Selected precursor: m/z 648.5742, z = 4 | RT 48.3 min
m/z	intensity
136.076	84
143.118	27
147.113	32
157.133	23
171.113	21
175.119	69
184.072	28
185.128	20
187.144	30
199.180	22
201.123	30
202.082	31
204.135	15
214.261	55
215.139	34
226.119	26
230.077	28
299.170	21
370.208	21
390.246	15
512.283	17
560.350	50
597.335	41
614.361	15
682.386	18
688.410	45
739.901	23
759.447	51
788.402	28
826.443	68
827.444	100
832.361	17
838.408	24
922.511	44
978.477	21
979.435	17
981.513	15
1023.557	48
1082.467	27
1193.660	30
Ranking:
  NDPQGEKNTEDGIGLTYAQGLSKR [0.90]
Modifications: none
Molecular formula: C108H175N33O41
Monoisotopic mass: 2590.2623 Da
Precursor mass error: +2.1 ppm
Share of listed intensity explained: 60%
Cleavages seen: 11 of 23
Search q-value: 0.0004
Assigned peaks: 136.076 Y immonium; 143.118 int. GI-CO; 171.113 int. GI; 175.119 y1; 187.144 int. LT-CO; 201.123 int. LS; 202.082 a2; 215.139 int. LT; 226.119 int. PQ; 230.077 b2; 299.170 int. QGL; 370.208 int. AQGL; 390.246 y3; 512.283 y9(2+); 560.350 y5; 597.335 y11(2+); 682.386 y13(2+); 688.410 y6; 739.901 y14(2+); 759.447 y7; 922.511 y8; 1023.557 y9; 1193.660 y11

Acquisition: Digestion was done with trypsin. What were the spectra measured on? Q Exactive.